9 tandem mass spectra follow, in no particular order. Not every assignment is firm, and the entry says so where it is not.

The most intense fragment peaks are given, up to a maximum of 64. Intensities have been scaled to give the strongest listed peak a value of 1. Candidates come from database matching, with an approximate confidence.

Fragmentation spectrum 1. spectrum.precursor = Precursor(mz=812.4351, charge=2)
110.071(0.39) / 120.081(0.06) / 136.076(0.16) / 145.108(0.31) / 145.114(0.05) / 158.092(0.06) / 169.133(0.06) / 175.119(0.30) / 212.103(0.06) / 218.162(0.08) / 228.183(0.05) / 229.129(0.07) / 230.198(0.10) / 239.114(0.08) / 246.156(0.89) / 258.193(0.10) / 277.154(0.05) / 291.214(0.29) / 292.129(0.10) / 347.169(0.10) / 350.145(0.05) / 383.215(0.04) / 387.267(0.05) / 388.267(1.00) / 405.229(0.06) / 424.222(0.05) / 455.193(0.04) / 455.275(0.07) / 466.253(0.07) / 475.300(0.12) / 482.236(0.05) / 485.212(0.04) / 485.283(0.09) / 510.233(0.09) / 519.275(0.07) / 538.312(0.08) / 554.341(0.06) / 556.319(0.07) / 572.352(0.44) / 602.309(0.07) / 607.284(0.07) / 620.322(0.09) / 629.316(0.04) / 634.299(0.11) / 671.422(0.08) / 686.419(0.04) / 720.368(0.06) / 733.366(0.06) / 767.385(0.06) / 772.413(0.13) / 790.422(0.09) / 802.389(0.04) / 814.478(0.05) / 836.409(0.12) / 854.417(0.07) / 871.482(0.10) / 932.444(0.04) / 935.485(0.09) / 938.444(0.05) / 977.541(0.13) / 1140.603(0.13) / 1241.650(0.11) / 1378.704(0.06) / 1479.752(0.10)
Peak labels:
y1+ +R: 175.119
y6+: 686.419
y7+ +Q: 814.478
y8+ +Y: 977.541
y9+ +Y: 1140.603
y10+ +T: 1241.650
b1+ +(+144.10)-T: 246.156
b2+ +H: 383.215
b6+: 938.444
b10+: 1378.704
y1-NH3+: 158.092
y2-NH3+: 229.129
b3-H2O+: 466.253
b4-H2O+: 629.316
a1+: 218.162
int(YYQ): 455.193
immonium H: 110.071
immonium Y: 136.076
cleaved tag: 145.108
Leading candidate: (+144.10)-THTYYQVLIDAR
Assignment confidence: confident, 99%
Theoretical neutral mass: 1622.8538 Da; Error: +1.1 ppm; Source protein: Polymerase delta-interacting protein 2 (Poldip2, Q91VA6); Order not fixed by the main ion series: V7-D10

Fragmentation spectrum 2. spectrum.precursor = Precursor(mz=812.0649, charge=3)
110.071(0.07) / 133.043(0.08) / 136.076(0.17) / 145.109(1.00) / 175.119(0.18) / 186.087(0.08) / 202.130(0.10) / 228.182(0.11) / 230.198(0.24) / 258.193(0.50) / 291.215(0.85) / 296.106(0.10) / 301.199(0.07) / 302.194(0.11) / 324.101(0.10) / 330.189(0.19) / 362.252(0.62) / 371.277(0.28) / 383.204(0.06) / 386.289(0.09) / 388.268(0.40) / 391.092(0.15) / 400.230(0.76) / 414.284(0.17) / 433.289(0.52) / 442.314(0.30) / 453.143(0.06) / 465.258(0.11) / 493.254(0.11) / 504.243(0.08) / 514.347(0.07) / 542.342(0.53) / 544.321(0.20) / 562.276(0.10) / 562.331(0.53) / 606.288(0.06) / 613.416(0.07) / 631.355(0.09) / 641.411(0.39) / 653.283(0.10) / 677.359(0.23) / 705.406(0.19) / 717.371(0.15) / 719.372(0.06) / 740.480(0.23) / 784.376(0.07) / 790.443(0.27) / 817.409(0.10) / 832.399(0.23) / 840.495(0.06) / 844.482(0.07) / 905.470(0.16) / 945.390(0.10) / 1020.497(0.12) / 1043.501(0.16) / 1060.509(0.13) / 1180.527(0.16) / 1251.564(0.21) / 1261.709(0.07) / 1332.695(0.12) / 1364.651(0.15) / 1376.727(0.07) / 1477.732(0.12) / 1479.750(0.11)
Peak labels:
y1+ +K(+144.10): 291.215
y2+ +P: 388.268
y5+ +PGY: 705.406
y10+: 1261.709
y10++: 631.355
y11+ +D: 1376.727
b1+ +(+144.10)-G: 202.130
b2+ +Q: 330.189
b3+ +Y: 493.254
b4+ +C(+57.02): 653.283
b6+ +YE: 945.390
y6-NH3+: 844.482
a2+: 302.194
a3+: 465.258
int(C(+57.02)YE): 453.143
immonium C(cam): 133.043
immonium Y: 136.076
cleaved tag: 145.109
Leading candidate: (+144.10)-GQYC(+57.02)YELDETAVRPGYPK(+144.10)
Assignment confidence: confident, 99%
Theoretical neutral mass: 2433.1878 Da; Error: -6.1 ppm; Source protein: Vitronectin (Vtn, P29788); Order not fixed by the main ion series: Y5-E6, E9-R13, P14-Y16

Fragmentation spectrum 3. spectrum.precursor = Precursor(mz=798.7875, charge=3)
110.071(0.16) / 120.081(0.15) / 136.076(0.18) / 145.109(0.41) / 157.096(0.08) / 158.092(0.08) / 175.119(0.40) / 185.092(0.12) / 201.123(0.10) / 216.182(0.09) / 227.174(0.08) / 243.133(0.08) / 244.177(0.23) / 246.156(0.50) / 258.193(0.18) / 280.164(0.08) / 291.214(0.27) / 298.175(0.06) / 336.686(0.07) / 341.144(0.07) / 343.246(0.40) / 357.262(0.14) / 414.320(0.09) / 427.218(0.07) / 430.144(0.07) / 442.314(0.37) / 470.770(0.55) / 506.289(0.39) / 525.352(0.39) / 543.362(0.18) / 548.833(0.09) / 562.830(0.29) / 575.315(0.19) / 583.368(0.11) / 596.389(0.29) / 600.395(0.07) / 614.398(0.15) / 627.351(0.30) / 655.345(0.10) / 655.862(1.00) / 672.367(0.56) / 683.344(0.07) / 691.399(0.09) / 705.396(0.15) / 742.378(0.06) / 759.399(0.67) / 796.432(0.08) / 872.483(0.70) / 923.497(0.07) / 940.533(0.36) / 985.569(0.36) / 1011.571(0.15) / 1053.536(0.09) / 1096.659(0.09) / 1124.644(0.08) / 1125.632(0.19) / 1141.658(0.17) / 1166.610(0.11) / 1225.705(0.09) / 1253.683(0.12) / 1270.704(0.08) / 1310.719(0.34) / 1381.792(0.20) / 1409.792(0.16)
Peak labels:
y1+ +R: 175.119
y2+ +A: 246.156
y5+ +SLE: 575.315
y6+ +P: 672.367
y6++: 336.686
y7+ +S: 759.399
y8+ +L: 872.483
y9+ +I: 985.569
y11+ +GV: 1141.658
y12+ +E: 1270.704
b1+ +(+144.10)-L: 258.193
b2+ +V: 357.262
b4+ +SR: 600.395
b7+ +PQD: 940.533
b7++: 470.770
b8+ +A: 1011.571
b8++: 506.289
b9+ +L: 1124.644
b9++: 562.830
b10++ +E: 627.351
b11+ +G: 1310.719
b11++: 655.862
b12+ +V: 1409.792
b12++: 705.396
y1-NH3+: 158.092
y6-NH3+: 655.345
y7-NH3+: 742.378
b4-NH3+: 583.368
a9+: 1096.659
a12+: 1381.792
int(GV): 157.096
int(SP): 185.092
int(LS): 201.123
int(IL): 227.174
int(LE): 243.133
int(LSP-H2O): 280.164
int(LSP): 298.175
int(PQD): 341.144
int(PSLE): 427.218
cleaved tag: 145.109
Leading candidate: (+144.10)-LVSRPQDALEGVILSPSLEAR
Assignment confidence: confident, 99%
Theoretical neutral mass: 2393.3400 Da; Error: +0.3 ppm; Source protein: ATPase family AAA domain-containing protein 3A (Atad3a, Q925I1); Order not fixed by the main ion series: S3-R4, P5-D7, S17-E19

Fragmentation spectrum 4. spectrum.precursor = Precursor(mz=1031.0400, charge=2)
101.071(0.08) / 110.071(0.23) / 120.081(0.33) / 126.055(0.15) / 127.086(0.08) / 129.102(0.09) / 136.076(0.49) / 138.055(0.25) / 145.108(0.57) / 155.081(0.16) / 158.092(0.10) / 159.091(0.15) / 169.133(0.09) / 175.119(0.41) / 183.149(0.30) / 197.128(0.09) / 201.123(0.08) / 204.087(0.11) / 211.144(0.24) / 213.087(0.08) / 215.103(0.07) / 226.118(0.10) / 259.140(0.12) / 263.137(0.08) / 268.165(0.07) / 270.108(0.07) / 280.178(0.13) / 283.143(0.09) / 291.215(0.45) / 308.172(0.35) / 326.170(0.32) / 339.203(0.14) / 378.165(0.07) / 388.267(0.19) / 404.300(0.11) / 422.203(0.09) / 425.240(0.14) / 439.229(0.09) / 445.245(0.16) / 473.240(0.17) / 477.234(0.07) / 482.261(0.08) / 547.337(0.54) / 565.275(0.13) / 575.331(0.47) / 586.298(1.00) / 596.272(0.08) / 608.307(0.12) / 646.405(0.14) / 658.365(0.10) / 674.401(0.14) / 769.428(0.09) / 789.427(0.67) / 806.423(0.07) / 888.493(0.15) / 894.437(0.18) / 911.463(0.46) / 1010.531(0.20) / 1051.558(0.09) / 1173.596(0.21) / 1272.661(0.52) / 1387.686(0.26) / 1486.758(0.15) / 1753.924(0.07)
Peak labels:
y1+ +R: 175.119
y3+ +YT: 439.229
y4+ +F: 586.298
y7+ +PLD: 911.463
y8+ +V: 1010.531
y9+ +Y: 1173.596
y10+ +V: 1272.661
y11+ +D: 1387.686
y12+ +V: 1486.758
y15+ +GPI: 1753.924
b1+ +(+144.10)-Y: 308.172
b4+ +GPI: 575.331
b5+ +V: 674.401
b6+ +D: 789.427
b7+ +V: 888.493
b8+ +Y: 1051.558
y1-NH3+: 158.092
y2-NH3+: 259.140
y3-NH3+: 422.203
y7-NH3+: 894.437
a1+: 280.178
a4+: 547.337
a5+: 646.405
int(GP-CO): 127.086
int(GP): 155.081
int(VP-CO): 169.133
int(PI-CO): 183.149
int(VP): 197.128
int(PI): 211.144
int(VD): 215.103
int(VY): 263.137
int(GPI): 268.165
int(PLD): 326.170
int(DVY): 378.165
int(PIVD): 425.240
int(PLDF): 473.240
int(VDVY): 477.234
immonium F: 120.081
immonium Y: 136.076
cleaved tag: 145.108
Leading candidate: (+144.10)-YGPIVDVYVPLDFYTR
Assignment confidence: confident, 99%
Theoretical neutral mass: 2060.0741 Da; Error: -4.2 ppm; Order not fixed by the main ion series: G2-I4, P10-D12, Y14-T15

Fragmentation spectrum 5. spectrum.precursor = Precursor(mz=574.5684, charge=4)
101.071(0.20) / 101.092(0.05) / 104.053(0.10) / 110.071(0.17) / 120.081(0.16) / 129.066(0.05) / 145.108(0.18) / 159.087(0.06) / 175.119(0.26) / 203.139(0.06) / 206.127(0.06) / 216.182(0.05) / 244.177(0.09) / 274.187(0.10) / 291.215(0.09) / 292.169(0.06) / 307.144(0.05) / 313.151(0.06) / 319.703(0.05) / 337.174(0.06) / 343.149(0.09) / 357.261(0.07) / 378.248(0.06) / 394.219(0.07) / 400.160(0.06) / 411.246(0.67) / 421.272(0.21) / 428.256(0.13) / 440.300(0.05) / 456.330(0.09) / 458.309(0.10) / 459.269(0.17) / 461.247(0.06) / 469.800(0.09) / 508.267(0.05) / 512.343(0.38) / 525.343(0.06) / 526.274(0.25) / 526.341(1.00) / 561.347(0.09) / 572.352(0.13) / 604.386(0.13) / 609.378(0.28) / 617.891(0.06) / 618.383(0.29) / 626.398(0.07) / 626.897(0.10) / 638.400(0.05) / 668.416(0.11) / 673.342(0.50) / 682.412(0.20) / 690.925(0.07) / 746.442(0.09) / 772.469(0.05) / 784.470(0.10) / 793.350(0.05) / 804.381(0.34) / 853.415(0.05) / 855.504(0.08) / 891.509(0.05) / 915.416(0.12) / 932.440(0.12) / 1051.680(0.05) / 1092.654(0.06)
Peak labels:
y1+ +R: 175.119
y2+ +V: 274.187
y3+ +H: 411.246
y3++: 206.127
y4+ +D: 526.274
y5+ +F: 673.342
y5++: 337.174
y6+ +M: 804.381
y7+ +Q: 932.440
b1+ +(+144.10)-V: 244.177
b4+ +SGA: 459.269
b5+ +L: 572.352
b7++ +IR: 421.272
b8++ +P: 469.800
b9+ +L: 1051.680
b9++: 526.341
b11++ +PS: 618.383
b12++ +Q: 682.412
b13++ +Q: 746.442
y3-NH3+: 394.219
y4-H2O+: 508.267
y7-NH3+: 915.416
b11-H2O++: 609.378
a1+: 216.182
int(GA): 129.066
int(PSQ): 313.151
int(FDH): 400.160
immonium Q: 101.071
immonium M: 104.053
immonium H: 110.071
immonium F: 120.081
cleaved tag: 145.108
Leading candidate: (+144.10)-VSGALIRPLPSQQMFDHVR
Assignment confidence: confident, 99%
Theoretical neutral mass: 2294.2439 Da; Error: +0.2 ppm; Source protein: Protein disulfide-isomerase TMX3 (Tmx3, Q8BXZ1); Order not fixed by the main ion series: S2-A4, I6-R7, P10-S11

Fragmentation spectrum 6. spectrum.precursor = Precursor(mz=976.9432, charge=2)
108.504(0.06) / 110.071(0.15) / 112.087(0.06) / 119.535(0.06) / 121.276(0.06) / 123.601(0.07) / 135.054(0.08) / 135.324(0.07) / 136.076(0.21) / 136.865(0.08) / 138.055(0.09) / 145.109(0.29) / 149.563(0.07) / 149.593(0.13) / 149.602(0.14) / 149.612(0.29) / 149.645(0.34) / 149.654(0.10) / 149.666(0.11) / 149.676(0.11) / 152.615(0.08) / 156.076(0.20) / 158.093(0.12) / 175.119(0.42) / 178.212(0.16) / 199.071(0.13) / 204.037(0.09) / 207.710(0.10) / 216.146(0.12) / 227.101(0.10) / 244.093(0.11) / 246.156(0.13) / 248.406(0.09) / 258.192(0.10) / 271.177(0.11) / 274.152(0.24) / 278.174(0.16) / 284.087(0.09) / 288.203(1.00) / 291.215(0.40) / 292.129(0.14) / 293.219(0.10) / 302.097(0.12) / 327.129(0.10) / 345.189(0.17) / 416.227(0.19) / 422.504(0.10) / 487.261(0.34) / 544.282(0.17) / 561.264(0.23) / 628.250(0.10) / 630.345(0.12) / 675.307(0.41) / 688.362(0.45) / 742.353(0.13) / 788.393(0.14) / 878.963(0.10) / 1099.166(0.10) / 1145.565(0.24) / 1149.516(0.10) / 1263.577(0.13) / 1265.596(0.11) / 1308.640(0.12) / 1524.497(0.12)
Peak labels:
y1+ +R: 175.119
y2+ +L: 288.203
y6+: 688.362
b1+ +(+144.10)-E: 274.152
b2+ +A: 345.189
b3+ +A: 416.227
b4+ +Q: 544.282
y1-NH3+: 158.093
y2-NH3+: 271.177
b6-CH4SO+: 742.353
a1+: 246.156
immonium R-NH3: 112.087
cleaved tag: 145.109
Leading candidate: (+144.10)-EAAQM(+15.99)DMVNDGVEDLR
Assignment confidence: tentative, 50%
Could also be: (+144.10)-EAAQMDM(+15.99)VNDGVEDLR [tentative, 40%]
Source protein: Glutathione S-transferase P 1 (Gstp1, P19157)

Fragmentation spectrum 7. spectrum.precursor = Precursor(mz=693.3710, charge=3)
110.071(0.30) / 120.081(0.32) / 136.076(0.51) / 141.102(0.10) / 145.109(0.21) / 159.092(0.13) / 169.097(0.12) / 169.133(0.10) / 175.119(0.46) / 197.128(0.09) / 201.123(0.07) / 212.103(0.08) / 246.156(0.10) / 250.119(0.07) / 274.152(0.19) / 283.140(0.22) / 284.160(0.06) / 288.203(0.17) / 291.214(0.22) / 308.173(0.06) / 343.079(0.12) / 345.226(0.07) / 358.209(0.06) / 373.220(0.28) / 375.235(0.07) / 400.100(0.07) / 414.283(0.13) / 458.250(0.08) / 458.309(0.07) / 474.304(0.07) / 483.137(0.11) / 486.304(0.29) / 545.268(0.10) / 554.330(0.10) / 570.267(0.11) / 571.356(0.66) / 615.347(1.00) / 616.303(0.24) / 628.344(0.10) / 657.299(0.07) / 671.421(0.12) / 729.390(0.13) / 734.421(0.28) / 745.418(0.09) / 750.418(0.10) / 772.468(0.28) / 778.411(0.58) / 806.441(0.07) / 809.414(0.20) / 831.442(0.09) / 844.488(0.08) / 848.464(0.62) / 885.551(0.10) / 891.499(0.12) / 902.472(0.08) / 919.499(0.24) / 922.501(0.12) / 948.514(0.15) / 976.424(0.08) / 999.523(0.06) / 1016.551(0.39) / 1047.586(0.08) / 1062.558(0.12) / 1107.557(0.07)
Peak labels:
y1+ +R: 175.119
y2+ +I: 288.203
y3+ +S: 375.235
y4+ +V: 474.304
y5+ +P: 571.356
y6+ +Y: 734.421
y7+ +N: 848.464
y8+ +A: 919.499
y9+ +P: 1016.551
b1+ +(+144.10)-E: 274.152
b2+ +V: 373.220
b3+ +L: 486.304
b4+ +E: 615.347
b5+ +Y: 778.411
b6+ +L: 891.499
b7+ +G: 948.514
b8+ +N: 1062.558
y3-NH3+: 358.209
y5-NH3+: 554.330
y7-NH3+: 831.442
y8-NH3+: 902.472
y9-NH3+: 999.523
a1+: 246.156
a2+: 345.226
a3+: 458.309
a5+: 750.418
int(PA-CO): 141.102
int(PA): 169.097
int(PV-CO): 169.133
int(PV): 197.128
int(SI): 201.123
int(NP): 212.103
int(NPA): 283.140
int(PVS): 284.160
immonium Y: 136.076
cleaved tag: 145.109
Leading candidate: (+144.10)-EVLEYLGNPANYPVSIR
Assignment confidence: confident, 99%
Theoretical neutral mass: 2077.0966 Da; Error: -2.6 ppm; Source protein: Trafficking protein particle complex subunit 4 (Trappc4, Q9ES56); Order not fixed by the main ion series: none

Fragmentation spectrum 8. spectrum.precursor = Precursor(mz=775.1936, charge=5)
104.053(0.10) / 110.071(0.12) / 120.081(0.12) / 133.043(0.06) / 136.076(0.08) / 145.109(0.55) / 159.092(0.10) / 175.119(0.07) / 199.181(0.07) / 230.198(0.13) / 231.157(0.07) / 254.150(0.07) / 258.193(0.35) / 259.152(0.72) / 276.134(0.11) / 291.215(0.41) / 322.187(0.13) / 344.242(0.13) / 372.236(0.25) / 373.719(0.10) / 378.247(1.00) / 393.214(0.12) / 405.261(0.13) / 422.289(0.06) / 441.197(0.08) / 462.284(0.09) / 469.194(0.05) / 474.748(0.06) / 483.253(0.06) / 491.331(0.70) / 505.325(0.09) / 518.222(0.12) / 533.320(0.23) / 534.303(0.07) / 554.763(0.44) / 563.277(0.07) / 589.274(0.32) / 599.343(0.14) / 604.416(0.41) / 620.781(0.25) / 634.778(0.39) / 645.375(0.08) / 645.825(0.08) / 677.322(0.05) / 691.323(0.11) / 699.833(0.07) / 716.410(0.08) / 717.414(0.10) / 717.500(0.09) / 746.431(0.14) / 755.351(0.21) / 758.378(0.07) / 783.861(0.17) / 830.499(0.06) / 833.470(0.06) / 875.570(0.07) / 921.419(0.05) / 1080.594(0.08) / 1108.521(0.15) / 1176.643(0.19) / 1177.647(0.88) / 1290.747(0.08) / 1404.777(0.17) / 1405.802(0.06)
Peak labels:
y1+ +K(+144.10): 291.215
y2+ +S: 378.247
y3+ +I: 491.331
y4+ +L: 604.416
y5+ +L: 717.500
y7+ +GT: 875.570
b4+: 746.431
b4++: 373.719
b5+ +S: 833.470
b7+ +C(+57.02)D: 1108.521
b7++: 554.763
b8++ +C(+57.02): 634.778
b9++ +L: 691.323
b10++ +Q: 755.351
b11++ +G: 783.861
b13++ +FQ: 921.419
y14-H2O+: 1404.777
int(FQ): 276.134
immonium M: 104.053
immonium H: 110.071
immonium F: 120.081
immonium C(cam): 133.043
cleaved tag: 145.109
Leading candidate: (+144.10)-K(+144.10)EAESC(+57.02)DC(+57.02)LQGFQLTHSLGGGTGSGMGTLLISK(+144.10)
Assignment confidence: fairly confident, 90%
Theoretical neutral mass: 3870.9280 Da; Error: +0.9 ppm; Order not fixed by the main ion series: K1-E4, C6-D7, F12-Q13, L14-M26, G27-T28

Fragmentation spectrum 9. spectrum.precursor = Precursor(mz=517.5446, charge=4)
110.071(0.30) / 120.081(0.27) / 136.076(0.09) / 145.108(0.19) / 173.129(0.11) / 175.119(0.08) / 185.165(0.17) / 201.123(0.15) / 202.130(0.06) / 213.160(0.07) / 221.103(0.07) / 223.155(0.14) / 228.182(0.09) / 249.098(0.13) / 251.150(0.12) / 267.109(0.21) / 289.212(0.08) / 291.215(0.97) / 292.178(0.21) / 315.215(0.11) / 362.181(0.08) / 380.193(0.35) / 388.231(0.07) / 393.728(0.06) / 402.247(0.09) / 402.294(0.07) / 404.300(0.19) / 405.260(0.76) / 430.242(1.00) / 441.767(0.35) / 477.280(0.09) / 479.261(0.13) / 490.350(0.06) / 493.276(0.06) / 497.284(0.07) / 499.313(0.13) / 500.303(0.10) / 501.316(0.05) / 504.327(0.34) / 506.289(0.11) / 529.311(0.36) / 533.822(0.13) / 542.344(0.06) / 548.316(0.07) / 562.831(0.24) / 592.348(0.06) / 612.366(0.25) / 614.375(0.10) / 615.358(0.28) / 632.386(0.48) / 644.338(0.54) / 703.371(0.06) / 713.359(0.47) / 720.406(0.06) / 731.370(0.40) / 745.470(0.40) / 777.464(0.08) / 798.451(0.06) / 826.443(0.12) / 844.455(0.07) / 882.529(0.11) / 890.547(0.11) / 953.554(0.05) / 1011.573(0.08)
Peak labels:
y1+ +K(+144.10): 291.215
y2+ +N: 405.260
y3+ +V: 504.327
y4+ +Q: 632.386
y5+ +I: 745.470
y6+ +H: 882.529
y6++: 441.767
y7+ +E: 1011.573
y7++: 506.289
y8++ +I: 562.831
y9++ +V: 612.366
b1+ +(+144.10)-G: 202.130
b2+ +L: 315.215
b3+ +D: 430.242
b4+ +V: 529.311
b5+ +D: 644.338
b6+ +S: 731.370
b7+ +L: 844.455
y2-NH3+: 388.231
y4-H2O+: 614.375
y4-NH3+: 615.358
y7-H2O++: 497.284
b6-H2O+: 713.359
b7-H2O+: 826.443
a3+: 402.247
a4+: 501.316
a6+: 703.371
int(SL-CO): 173.129
int(LV-CO): 185.165
int(SL): 201.123
int(LV): 213.160
int(HI-CO): 223.155
int(EH-H2O): 249.098
int(HI): 251.150
int(EH): 267.109
int(IEH-H2O): 362.181
int(IEH): 380.193
int(VIEH): 479.261
int(IEHI): 493.276
immonium H: 110.071
cleaved tag: 145.108
Leading candidate: (+144.10)-GLDVDSLVIEHIQVNK(+144.10)
Assignment confidence: confident, 99%
Theoretical neutral mass: 2066.1615 Da; Error: -5.9 ppm; Source protein: Large ribosomal subunit protein uL22 (Rpl17, Q9CPR4); Order not fixed by the main ion series: none

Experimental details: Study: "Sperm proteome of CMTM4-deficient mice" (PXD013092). The sample originates from Mus musculus. Conditions of this sample: material: sperm; itraq mix: Cmtm4 knockout and wild type. Protease: trypsin. The mass spectrometer was Q Exactive.